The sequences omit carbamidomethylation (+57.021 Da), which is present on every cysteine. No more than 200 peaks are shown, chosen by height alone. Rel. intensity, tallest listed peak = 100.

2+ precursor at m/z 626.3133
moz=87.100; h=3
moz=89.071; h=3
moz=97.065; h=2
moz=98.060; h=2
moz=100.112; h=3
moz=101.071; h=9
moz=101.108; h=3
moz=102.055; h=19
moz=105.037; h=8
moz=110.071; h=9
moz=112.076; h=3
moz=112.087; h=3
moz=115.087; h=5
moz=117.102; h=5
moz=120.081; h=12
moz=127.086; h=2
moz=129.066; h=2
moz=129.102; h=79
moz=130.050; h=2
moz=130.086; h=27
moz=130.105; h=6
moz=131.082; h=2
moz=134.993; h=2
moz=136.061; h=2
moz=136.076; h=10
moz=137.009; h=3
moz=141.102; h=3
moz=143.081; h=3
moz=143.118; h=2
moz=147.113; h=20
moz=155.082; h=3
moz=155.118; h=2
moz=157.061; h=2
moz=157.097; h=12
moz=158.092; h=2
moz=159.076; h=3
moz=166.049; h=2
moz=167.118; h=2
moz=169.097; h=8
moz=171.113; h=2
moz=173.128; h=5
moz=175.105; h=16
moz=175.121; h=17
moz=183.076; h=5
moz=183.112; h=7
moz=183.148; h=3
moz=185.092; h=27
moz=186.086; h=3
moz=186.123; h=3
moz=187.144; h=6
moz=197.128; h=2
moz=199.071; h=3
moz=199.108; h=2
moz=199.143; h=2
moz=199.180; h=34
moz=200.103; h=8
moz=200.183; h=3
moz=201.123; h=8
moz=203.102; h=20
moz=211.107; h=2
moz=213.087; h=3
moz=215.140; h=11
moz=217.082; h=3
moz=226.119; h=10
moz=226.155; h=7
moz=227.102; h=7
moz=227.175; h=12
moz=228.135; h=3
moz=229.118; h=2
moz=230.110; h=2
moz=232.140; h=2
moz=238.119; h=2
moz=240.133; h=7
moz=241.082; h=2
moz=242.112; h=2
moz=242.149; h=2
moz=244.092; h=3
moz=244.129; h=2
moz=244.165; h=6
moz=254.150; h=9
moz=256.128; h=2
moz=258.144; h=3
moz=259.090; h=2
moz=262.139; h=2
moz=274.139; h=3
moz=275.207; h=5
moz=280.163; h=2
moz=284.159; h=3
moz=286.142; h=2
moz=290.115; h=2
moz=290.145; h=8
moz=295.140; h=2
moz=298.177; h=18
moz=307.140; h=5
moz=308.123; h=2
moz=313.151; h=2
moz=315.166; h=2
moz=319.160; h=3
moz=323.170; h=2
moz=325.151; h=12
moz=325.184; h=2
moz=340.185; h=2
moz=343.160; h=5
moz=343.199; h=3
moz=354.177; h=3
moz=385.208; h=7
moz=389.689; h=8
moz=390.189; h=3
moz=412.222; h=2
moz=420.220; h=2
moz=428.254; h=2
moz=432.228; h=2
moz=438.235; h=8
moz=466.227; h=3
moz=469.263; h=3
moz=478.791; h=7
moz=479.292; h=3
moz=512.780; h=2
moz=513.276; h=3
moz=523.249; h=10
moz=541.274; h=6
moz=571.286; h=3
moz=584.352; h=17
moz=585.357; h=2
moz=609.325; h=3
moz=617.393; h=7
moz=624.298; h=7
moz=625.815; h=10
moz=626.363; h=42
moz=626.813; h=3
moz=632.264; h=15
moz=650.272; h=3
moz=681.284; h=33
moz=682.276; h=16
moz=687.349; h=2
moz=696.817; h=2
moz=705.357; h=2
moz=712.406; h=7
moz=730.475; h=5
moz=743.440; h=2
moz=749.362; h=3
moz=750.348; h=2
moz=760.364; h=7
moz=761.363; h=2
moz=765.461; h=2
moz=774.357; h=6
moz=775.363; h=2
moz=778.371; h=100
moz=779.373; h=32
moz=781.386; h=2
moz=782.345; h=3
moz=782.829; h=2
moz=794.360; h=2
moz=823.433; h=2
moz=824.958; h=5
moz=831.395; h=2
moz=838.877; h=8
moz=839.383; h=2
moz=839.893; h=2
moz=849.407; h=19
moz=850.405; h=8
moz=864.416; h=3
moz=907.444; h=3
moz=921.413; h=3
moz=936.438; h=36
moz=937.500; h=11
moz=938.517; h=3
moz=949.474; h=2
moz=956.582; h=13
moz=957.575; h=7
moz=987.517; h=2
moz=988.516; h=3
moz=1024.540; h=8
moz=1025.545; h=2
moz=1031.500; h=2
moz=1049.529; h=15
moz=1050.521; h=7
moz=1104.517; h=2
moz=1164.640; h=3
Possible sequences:
1. TTLSAPGTGFGDK | very high
Mods: none | Formula: C54H86N14O20 | Calculated monoisotopic mass: 1250.6143 Da | Mass error: -1.8 ppm | Intensity explained: 41% | From protein: Nuclear pore complex protein Nup153 (NUP153, F6V9A5) | Organism: Macaca mulatta | Measured neutral mass: 1250.612 Da | Order not shown by the fragments: P6-G7
Peak identities:
101.108 imm. K
120.081 imm. F
129.102 y1-H2O+
130.086 y1-NH3+
130.105 y1-H2O+ 13C
147.113 y1+
175.105 a2+
185.092 b2-H2O+
203.102 b2+
226.119 int APG
238.119 int SAP-H2O
244.129 y2-H2O+
256.128 int SAP
262.139 y2+
298.177 b3-H2O+
313.151 int SAPG
319.160 y3+
385.208 b4-H2O+
389.689 y8++
390.189 y8++ 13C
466.227 y4+
523.249 y5+
624.298 y6+
760.364 y8-H2O+
761.363 y8-H2O+ 13C
778.371 y8+
779.373 y8+ 13C
831.395 y9-H2O+
849.407 y9+
850.405 y9+ 13C
936.438 y10+
1049.529 y11+

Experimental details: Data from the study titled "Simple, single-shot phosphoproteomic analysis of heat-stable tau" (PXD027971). The study's record names Macaca mulatta and Rattus norvegicus. Conditions of this sample: material: dorsolateral prefrontal cortex; time: 28.6 years of age; age group: aged; extract: heat-stable fraction, total lysate (unenriched). Proteolytic enzyme: trypsin. Data acquired on Q Exactive.